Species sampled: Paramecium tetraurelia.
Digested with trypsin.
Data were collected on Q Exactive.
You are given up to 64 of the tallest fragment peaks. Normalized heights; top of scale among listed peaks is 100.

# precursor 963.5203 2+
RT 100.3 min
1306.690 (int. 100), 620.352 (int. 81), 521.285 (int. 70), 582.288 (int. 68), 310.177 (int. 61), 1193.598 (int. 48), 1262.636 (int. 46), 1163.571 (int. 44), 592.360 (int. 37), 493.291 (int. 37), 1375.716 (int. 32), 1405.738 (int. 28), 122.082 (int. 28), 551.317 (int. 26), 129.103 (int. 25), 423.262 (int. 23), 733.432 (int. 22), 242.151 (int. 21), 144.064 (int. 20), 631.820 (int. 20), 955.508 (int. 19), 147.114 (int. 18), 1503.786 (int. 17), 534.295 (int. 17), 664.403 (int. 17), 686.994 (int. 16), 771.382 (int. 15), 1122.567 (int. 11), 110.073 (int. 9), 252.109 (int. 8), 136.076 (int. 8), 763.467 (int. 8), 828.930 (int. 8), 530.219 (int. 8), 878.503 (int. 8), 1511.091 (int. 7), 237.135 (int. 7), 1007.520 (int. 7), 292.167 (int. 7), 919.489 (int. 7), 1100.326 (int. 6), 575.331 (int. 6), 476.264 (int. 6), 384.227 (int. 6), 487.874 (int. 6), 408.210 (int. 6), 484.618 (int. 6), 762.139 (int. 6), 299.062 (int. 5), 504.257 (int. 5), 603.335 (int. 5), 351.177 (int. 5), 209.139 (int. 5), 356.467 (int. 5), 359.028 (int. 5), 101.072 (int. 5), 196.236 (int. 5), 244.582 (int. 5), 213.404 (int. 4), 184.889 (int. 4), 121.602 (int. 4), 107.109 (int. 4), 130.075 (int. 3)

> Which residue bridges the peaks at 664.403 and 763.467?
With a residue mass of 99.068, valine (V) matches the gap of 99.064.

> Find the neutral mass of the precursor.
Neutral mass: 1925.026 Da; formula: (m/z − 1.00728) × 2.

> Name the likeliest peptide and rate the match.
{"VGLNHVLADEDVLQIYK": "firm"}

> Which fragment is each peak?
mz,ion
101.072,Q immonium
110.073,H immonium
129.103,a2
136.076,Y immonium
147.114,y1
209.139,int HV-CO
237.135,int HV
242.151,int LQ
252.109,int NH
292.167,y2-H2O
310.177,y2
351.177,int NHV
384.227,b4
423.262,y3
493.291,a5
504.257,b5-NH3
521.285,b5
534.295,y4-NH3
551.317,y4
582.288,b11(2+)
592.360,a6
603.335,b6-NH3
620.352,b6
631.820,b12(2+)
664.403,y5
733.432,b7
763.467,y6
828.930,y14(2+)
878.503,y7
919.489,b9
1122.567,y9
1163.571,b11
1193.598,y10
1262.636,b12
1306.690,y11
1375.716,b13
1405.738,y12
1503.786,b14

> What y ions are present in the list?
y1, y2, y3, y4, y5, y6, y7, y9, y10, y11, y12 and y14.

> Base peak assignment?
m/z 1306.690 = y11; the last 11 residues (LADEDVLQIYK), charge 1+.

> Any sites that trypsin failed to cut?
No site was missed.

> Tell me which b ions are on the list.
b4, b5, b6, b7, b9, b11, b12, b13 and b14.